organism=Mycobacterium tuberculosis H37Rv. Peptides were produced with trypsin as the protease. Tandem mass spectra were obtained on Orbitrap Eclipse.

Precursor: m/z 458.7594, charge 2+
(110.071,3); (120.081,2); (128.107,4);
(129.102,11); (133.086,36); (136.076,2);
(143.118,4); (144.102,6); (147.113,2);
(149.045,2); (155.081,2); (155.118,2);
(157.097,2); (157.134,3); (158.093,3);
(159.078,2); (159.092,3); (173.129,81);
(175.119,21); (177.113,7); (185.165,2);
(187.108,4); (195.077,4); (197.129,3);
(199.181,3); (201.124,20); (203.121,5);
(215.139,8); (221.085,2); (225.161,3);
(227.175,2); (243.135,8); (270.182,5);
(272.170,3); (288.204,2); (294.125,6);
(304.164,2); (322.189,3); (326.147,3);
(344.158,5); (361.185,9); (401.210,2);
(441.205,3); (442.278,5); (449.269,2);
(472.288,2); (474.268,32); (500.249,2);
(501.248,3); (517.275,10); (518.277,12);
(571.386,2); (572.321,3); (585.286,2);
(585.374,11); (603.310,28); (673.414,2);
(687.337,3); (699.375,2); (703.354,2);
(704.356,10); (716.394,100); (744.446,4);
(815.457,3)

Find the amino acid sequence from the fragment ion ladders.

For precursor m/z 458.7594 and charge 2+: neutral mass 915.504 Da.

y series, read from the C-terminus, starting from water plus a proton (19.018):
y1 175.119: +156.101 = R
y2 304.164: +129.045 = E
y3 361.185: +57.021 = G
y4 474.268: +113.083 = L/I
y5 603.310: +129.042 = E
y6 716.394: +113.084 = L/I
y7 815.457: +99.063 = V
From the last y ion up to MH+: 101.05 = T

The spectrum is assigned to TVLELGER, calculated mass 915.503 Da. The steps do not tell L from I, so the letters chosen there are not shown by the ladders.

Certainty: very strong, 99%
Ions assigned:
- y1-17, 158.093
- a2, 173.129
- y1, 175.119
- b2, 201.124
- int(LE-28), 215.139
- int(LE), 243.135
- y2, 304.164
- y3-17, 344.158
- y3, 361.185
- y4, 474.268
- y5, 603.310
- y6-17, 699.375
- y6, 716.394
- y7, 815.457